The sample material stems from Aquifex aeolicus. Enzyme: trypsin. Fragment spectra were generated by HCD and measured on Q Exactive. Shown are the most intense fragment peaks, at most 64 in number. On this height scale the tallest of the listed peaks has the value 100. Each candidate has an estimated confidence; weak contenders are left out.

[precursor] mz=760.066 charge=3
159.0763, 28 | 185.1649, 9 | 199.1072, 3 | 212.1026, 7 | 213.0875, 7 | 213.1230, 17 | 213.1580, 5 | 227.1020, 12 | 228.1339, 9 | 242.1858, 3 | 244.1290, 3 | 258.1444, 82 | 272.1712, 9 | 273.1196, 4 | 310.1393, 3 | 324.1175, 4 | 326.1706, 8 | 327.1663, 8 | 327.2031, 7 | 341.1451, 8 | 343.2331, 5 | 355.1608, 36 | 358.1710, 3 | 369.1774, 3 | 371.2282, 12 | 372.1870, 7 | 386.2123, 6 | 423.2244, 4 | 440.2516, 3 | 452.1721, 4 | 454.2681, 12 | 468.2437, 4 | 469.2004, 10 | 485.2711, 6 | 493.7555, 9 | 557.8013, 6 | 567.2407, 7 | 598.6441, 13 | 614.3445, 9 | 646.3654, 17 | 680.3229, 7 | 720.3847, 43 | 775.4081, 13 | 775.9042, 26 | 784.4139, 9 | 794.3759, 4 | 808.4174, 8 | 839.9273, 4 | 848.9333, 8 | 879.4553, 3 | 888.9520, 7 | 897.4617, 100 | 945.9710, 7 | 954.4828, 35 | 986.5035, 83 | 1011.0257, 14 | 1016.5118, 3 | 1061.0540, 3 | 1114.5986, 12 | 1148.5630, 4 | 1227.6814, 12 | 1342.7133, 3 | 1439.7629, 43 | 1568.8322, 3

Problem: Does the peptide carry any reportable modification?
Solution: No reportable modification.

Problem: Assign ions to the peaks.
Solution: 272.17 [y2]; 386.21 [y3]; 646.37 [y5]; 986.50 [y8]; 493.76 [y8++]; 1114.60 [y9]; 557.80 [y9++]; 1227.68 [y10]; 614.34 [y10++]; 1342.71 [y11]; 1439.76 [y12]; 720.38 [y12++]; 784.41 [y13++]; 848.93 [y14++]; 897.46 [y15++]; 954.48 [y16++]; 1011.03 [y17++]; 159.08 [b2]; 258.14 [b3]; 371.23 [b4]; 485.27 [b5]; 775.41 [y13-H2O++]; 775.90 [y13-NH3++]; 839.93 [y14-H2O++]; 888.95 [y15-NH3++]; 945.97 [y16-NH3++]; 468.24 [b5-NH3]; 343.23 [a4]; 185.16 [internal VI-CO]; 199.11 [internal PE-CO]; 212.10 [internal NP]; 213.09 [internal PD]; 213.16 [internal VI]; 227.10 [internal PE]; 228.13 [internal IN]; 242.19 [internal LK]; 326.17 [internal PDL]; 327.20 [internal VIN]; 341.15 [internal NPE]; 355.16 [internal PEQ]; 454.27 [internal PDLK]; 469.20 [internal NPEQ]; 567.24 [internal PEQPD]; 680.32 [internal PEQPDL]

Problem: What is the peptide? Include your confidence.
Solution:
1) SAVINPEQPDLKPQDFINPR, 0.99

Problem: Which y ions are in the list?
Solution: y2, y3, y5, y8, y9, y10, y11, y12, y13, y14, y15, y16 and y17.